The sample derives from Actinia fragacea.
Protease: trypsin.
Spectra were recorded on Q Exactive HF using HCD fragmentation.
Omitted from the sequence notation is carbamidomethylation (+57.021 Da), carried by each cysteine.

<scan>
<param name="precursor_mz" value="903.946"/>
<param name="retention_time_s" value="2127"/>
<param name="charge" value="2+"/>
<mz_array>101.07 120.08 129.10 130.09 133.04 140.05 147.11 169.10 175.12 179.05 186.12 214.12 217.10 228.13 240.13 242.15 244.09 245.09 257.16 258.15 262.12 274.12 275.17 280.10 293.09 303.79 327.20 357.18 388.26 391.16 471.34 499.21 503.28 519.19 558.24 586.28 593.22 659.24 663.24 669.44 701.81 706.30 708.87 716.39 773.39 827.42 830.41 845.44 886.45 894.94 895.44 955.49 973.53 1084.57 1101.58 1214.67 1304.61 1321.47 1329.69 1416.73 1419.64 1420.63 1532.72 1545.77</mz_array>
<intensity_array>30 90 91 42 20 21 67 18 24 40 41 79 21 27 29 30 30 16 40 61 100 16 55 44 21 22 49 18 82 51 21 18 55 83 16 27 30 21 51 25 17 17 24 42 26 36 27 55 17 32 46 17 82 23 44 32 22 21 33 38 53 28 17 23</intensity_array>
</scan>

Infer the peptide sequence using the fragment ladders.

Given a precursor m/z of 903.946 and a charge of 2+, the neutral mass equals 1805.877 Da.

y series, C-terminal residue first, counted from water plus a proton (19.018):
y1 147.11: +128.09 = K
y2 275.17: +128.06 = Q
y3 388.26: +113.09 = L/I
y4 503.28: +115.02 = D
y6 716.39: +213.11 = maybe G + R, or N + V; order not shown
y7 845.44: +129.05 = E
y8 973.53: +128.09 = K
y9 1101.58: +128.05 = Q
y10 1214.67: +113.09 = L/I
y11 1329.69: +115.02 = D
y12 1416.73: +87.04 = S
y13 1545.77: +129.04 = E
Gap from the last y ion to MH+: 261.11 = maybe F + N; order not shown

Here is the b series, read from the N-terminus and starting from a proton (1.007):
b2 262.12: +261.11 = maybe F + N; order not shown
b3 391.16: +129.04 = E
b5 593.22: +202.06 = maybe A + M, or D + S; order not shown
b6 706.30: +113.08 = L/I
b ion 1304.61: +598.31 = an open gap
b ion 1419.64: +115.03 = D
b ion 1532.72: +113.08 = L/I
MH+ - H2O - last b ion: 256.15 = maybe K + Q; order not shown

These singly charged ions give only part of the sequence: [gap 261.11]ESDLQKE[gap 213.11]DLQK. L = Leu or Ile.

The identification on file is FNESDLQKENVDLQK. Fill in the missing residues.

The gap of 261.11 is FN, calculated 261.111.
The gap of 213.11 is NV, calculated 213.111.
Its calculated mass is 1805.880 Da, and the precursor gives 1805.877.

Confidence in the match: 0.99
Interpreted peaks: b2 262.12, y1-18 129.10, imm F 120.08, y3 388.26, y8 973.53, internal NV 214.12, y1 147.11, y2-17 258.15, y2 275.17, y4 503.28, y7 845.44, b12 1419.64, b3 391.16, precursor-17^2 895.44, y9 1101.58, y1-17 130.09, y6 716.39, internal NV-28 186.12, y2-18 257.16, y12 1416.73, y7-18 827.42, y11 1329.69, y10 1214.67, precursor-18^2 894.94, internal LQ 242.15, b5 593.22, imm Q 101.07, internal NE 244.09, y14^2 830.41, y13^2 773.39, y12^2 708.87, y13 1545.77, y9-17 1084.57, b11 1304.61, internal DLQ 357.18, b6 706.30, b13 1532.72, b12-17^2 701.81, b2-17 245.09